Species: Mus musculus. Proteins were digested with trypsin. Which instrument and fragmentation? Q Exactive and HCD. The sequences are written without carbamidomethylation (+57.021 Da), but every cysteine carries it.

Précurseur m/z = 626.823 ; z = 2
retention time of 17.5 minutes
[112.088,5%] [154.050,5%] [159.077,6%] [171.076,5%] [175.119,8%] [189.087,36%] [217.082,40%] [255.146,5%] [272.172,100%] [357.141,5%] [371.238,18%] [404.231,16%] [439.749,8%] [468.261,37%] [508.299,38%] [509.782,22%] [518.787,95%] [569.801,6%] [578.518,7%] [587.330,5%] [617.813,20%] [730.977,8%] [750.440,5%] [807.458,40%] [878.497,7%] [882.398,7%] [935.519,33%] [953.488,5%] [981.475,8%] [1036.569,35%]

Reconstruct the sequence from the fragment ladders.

In neutral form, the 2+ precursor at m/z 626.823 has a mass of 1251.631 Da.

y series read C-terminus first; origin at water plus a proton (19.018):
y1 175.119: +156.101 = R
y2 272.172: +97.053 = P
y3 371.238: +99.066 = V
y4 508.299: +137.061 = H
y? 750.440: +242.141 = possibly E + L/I, or K + N (order not shown)
y? 807.458: +57.018 = G
y? 878.497: +71.039 = A
y? 935.519: +57.022 = G
y? 1036.569: +101.050 = T
Whole peptide (MH+) minus the last y ion: 216.07 = possibly D + T, or E + S (order not shown)

b series | from N-terminus | start H+ (1.007):
b2 217.082: +216.075 = possibly D + T, or E + S (order not shown)
b? 882.398: +665.316 = residues not identified by this step
b? 981.475: +99.077 = V
From the last b ion to the whole peptide (MH+, less water): 253.15 = possibly P + R (order not shown)

Result: <216.075>TGAG<242.141>HVPR, incomplete where a mass is shown.

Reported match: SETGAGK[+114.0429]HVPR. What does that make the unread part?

SE accounts for the 216.075 gap (calc. 216.075).
K[+114.0429] accounts for the 242.141 gap (calc. 242.138).
The whole peptide comes to 1251.632 Da, against 1251.631 measured.

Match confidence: 99%
Peak identities:
immonium R-NH3	112.09
internal TG	159.08
y1	175.12
a2	189.09
b2	217.08
y2-NH3	255.15
y2	272.17
b4-H2O	357.14
y3	371.24
y6++	404.23
y7++	439.75
y8++	468.26
y4	508.30
y9-H2O++	509.78
y9++	518.79
parent-H2O++	617.81
y5	750.44
y6	807.46
y7	878.50
b8	882.40
y8	935.52
b9	981.48
y9	1036.57